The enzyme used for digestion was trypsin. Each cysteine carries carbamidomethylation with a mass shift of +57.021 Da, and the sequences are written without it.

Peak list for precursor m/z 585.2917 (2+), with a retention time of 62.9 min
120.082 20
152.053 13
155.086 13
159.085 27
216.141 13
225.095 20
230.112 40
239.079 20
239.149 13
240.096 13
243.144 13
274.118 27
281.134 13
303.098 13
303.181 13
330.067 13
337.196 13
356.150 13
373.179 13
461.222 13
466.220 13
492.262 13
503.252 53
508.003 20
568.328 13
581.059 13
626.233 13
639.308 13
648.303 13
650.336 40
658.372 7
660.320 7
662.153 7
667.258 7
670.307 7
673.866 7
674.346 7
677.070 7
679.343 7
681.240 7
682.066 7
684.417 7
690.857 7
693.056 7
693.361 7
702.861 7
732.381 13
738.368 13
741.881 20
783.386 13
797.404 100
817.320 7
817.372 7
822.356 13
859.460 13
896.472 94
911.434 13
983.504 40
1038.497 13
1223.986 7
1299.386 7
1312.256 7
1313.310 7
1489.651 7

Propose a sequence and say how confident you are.
WSVFFAEQR - almost certain, 99%

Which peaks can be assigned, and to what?
120.082  imm. F
274.118  b2
303.181  y2
492.262  y8++
503.252  y4
650.336  y5
738.368  b6
797.404  y6
896.472  y7
983.504  y8

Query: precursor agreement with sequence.
The theoretical m/z is 585.2905, which gives an error of +2.0 ppm.